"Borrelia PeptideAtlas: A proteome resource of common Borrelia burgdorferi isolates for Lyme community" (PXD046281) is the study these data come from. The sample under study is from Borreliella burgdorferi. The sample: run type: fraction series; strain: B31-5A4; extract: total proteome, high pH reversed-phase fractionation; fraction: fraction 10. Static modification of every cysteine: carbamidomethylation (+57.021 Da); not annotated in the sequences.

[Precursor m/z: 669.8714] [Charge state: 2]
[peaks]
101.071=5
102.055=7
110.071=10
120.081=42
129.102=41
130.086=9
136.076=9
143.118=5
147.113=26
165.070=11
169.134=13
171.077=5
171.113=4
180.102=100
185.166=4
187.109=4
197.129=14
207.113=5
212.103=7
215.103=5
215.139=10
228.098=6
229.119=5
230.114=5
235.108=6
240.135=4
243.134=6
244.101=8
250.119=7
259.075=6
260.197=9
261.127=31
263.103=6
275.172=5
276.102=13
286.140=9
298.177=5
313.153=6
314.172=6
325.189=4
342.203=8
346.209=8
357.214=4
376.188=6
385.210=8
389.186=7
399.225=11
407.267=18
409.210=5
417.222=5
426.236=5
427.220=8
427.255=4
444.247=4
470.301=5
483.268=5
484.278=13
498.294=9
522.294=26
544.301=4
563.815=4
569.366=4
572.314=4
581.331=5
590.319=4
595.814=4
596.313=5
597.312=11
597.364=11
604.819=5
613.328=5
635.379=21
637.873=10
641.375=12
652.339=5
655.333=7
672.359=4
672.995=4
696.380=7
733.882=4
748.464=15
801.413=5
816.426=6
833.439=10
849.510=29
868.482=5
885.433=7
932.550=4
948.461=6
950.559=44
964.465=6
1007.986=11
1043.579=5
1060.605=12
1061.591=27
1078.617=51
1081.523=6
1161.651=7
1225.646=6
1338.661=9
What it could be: {"IM(ox)QTTLLDFIK": "99%"}
Modified residues: oxidation on M2
Precursor error: +1.3 ppm
Bond coverage: 10 of 10
Order taken from the database: none
Fragment ions: 147.113 -> y1+; 260.197 -> y2+; 407.267 -> y3+; 522.294 -> y4+; 635.379 -> y5+; 748.464 -> y6+; 849.510 -> y7+; 950.559 -> y8+; 1078.617 -> y9+; 1225.646 -> y10+; 613.328 -> y10++; 261.127 -> b2+; 389.186 -> b3+; 129.102 -> y1-H2O+; 130.086 -> y1-NH3+; 932.550 -> y8-H2O+; 1060.605 -> y9-H2O+; 1061.591 -> y9-NH3+; 1161.651 -> y10-CH4SO+; 581.331 -> y10-CH4SO++; 604.819 -> y10-NH3++; 197.129 -> b2-CH4SO+; 325.189 -> b3-CH4SO+; 426.236 -> b4-CH4SO+; 868.482 -> b8-CH4SO+; 637.873 -> precursor-CH4SO++; 342.203 -> LLD internal; 376.188 -> LDF internal; 444.247 -> QTTL internal; 101.071 -> imm(Q); 120.081 -> imm(F)